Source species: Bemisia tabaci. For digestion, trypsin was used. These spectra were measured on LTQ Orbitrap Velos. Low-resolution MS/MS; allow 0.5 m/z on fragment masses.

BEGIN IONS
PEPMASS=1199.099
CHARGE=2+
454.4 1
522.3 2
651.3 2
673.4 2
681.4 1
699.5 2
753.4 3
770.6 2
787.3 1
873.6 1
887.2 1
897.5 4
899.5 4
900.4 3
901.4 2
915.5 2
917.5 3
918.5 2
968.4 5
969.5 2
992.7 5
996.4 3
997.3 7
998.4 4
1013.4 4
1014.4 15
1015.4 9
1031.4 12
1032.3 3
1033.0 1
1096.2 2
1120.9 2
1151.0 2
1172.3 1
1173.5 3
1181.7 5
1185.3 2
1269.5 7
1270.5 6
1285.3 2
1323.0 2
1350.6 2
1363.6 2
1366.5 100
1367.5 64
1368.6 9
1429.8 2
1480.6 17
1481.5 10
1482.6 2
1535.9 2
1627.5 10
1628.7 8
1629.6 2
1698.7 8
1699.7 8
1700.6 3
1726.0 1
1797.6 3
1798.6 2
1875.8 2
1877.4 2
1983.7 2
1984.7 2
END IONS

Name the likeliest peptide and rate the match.
LNSVWVAFNPPGFAFVEFAER, 0.99

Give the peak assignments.
522.3 y4 | 753.4 b7-NH3 | 897.5 y7 | 917.5 b8 | 918.5 b8 isotope | 968.4 y8 | 969.5 y8 isotope | 1013.4 b9-H2O | 1014.4 b9-NH3 | 1015.4 b9-NH3 isotope | 1031.4 b9 | 1032.3 b9 isotope | 1269.5 y11 | 1270.5 y11 isotope | 1366.5 y12 | 1367.5 y12 isotope | 1480.6 y13 | 1481.5 y13 isotope | 1627.5 y14 | 1628.7 y14 isotope | 1698.7 y15 | 1699.7 y15 isotope | 1875.8 b17

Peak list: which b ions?
b8, b9 and b17.

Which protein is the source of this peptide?
RRM domain-containing protein (BEMITA_LOCUS11340, A0A9P0F8W3), residues 48 to 68.

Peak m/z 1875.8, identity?
Peak at m/z 1875.8, assigned b17: the first 17 residues (LNSVWVAFNPPGFAFVE), charge 1+.